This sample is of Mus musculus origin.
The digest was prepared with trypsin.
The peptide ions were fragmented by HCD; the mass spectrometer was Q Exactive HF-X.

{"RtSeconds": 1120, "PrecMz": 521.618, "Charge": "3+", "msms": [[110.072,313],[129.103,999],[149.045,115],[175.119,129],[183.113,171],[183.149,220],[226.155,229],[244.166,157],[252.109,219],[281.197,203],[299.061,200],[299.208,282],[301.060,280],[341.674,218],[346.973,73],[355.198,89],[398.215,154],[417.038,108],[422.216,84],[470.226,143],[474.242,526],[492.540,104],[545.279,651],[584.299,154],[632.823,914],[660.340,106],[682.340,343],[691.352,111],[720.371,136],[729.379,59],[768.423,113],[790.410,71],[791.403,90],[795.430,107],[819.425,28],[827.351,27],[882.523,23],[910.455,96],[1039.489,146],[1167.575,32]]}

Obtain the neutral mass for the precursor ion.
Take the m/z, subtract 1.00728, multiply what remains by 3, and you get 1561.832 Da.

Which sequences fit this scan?
#1 KAVPKEDIHAGGGGAR (confidence 99%)

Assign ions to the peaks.
175.12 is y_1, 474.24 is y_6, 545.28 is y_7, 682.34 is y_8, 341.67 is y_8²⁺, 795.43 is y_9, 398.22 is y_9²⁺, 910.46 is y_10, 1039.49 is y_11, 1167.58 is y_12, 584.30 is y_12²⁺, 632.82 is y_13²⁺, 422.22 is y_13³⁺, 299.21 is b_3, 768.42 is b_7, 183.11 is b_2-NH3, 281.20 is b_3-H2O, 226.16 is internal-PK, 355.20 is internal-PKE, 470.23 is internal-PKED, 720.37 is internal-PKEDIH, 110.07 is imm. H